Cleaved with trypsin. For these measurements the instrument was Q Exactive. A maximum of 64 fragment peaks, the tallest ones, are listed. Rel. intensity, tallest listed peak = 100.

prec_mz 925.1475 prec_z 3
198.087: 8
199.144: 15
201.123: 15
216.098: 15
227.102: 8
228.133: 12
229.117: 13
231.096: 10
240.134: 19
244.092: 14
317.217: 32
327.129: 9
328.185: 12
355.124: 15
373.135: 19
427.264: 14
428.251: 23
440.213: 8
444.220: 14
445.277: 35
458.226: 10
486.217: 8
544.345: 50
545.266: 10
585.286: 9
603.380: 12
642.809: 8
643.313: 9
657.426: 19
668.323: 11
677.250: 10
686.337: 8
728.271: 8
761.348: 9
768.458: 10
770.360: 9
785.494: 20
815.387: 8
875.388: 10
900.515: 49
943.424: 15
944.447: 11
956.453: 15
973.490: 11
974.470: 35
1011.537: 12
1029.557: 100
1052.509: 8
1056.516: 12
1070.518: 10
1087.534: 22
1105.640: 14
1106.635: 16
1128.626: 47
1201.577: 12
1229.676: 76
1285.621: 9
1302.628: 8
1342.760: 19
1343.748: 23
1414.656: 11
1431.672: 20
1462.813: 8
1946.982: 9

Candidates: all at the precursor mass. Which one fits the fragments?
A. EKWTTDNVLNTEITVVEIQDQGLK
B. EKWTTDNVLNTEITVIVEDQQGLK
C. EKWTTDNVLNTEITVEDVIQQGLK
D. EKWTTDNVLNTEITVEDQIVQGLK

(D)

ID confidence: very strong
Fragment annotation:
  198.087 internal NT-H2O
  201.123 internal TV
  216.098 internal NT
  228.133 internal LN
  229.117 internal VE
  231.096 internal TE
  240.134 b2-H2O
  244.092 internal DQ
  317.217 y3
  355.124 internal EDQ-H2O
  373.135 internal EDQ
  427.264 y4-H2O
  428.251 y4-NH3
  444.220 b3
  445.277 y4
  458.226 internal LNTE
  486.217 internal EDQI
  544.345 y5
  545.266 b4
  642.809 b11-H2O++
  643.313 b11-NH3++
  657.426 y6
  761.348 b6
  768.458 y7-NH3
  785.494 y7
  875.388 b7
  900.515 y8
  956.453 b8-H2O
  974.470 b8
  1011.537 y9-H2O
  1029.557 y9
  1070.518 b9-NH3
  1087.534 b9
  1128.626 y10
  1201.577 b10
  1229.676 y11
  1285.621 b11-NH3
  1302.628 b11
  1342.760 y12
  1414.656 b12-NH3
  1431.672 b12